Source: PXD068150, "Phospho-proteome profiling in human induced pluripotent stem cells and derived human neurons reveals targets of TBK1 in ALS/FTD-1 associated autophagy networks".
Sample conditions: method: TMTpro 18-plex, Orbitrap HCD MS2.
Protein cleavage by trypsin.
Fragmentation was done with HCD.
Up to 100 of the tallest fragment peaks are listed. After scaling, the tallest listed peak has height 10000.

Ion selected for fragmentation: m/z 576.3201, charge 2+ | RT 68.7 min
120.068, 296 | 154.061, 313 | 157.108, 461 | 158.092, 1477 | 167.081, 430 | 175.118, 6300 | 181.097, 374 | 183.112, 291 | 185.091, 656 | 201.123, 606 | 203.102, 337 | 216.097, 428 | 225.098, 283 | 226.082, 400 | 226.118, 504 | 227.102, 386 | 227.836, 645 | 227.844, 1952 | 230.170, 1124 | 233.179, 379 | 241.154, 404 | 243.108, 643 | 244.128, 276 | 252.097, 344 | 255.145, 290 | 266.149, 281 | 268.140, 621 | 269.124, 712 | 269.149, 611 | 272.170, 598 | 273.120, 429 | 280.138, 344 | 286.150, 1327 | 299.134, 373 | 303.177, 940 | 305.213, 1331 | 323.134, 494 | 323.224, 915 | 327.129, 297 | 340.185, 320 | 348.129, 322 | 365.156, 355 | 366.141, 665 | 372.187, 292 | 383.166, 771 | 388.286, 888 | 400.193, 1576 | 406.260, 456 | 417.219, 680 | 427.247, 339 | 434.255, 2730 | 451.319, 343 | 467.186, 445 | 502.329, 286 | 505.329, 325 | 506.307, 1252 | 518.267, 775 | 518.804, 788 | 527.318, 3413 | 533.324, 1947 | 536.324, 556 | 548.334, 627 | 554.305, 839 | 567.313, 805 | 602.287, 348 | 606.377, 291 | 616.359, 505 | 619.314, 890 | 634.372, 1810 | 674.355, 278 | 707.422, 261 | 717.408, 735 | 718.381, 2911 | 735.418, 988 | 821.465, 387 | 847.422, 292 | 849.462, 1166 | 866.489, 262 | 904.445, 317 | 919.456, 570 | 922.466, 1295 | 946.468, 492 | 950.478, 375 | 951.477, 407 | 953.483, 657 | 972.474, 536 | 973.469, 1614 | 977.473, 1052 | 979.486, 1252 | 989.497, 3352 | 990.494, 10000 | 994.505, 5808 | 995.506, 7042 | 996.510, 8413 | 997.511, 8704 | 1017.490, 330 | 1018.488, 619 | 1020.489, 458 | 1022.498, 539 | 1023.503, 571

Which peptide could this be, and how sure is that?
[TMTpro]-EVTTNQR
Match probability: 99%

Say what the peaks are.
y1-18 (157.108) | y1-17 (158.092) | y1 (175.118) | y2-17 (286.150) | y2 (303.177) | intact tag (305.213) | y3-17 (400.193) | a1 (406.260) | y3 (417.219) | b1 (434.255) | a2 (505.329) | y4 (518.267) | b2 (533.324) | precursor-18(2+) (567.313) | y5-17 (602.287) | a3 (606.377) | b3-18 (616.359) | y5 (619.314) | b3 (634.372) | a4 (707.422) | b4-18 (717.408) | y6 (718.381) | b4 (735.418) | a5 (821.465) | b5 (849.462)

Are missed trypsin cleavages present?
None were missed.

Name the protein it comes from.
Telomerase Cajal body protein 1 (WRAP53, Q9BUR4), residues 410 to 416.

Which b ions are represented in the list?
b1, b2, b3, b4 and b5.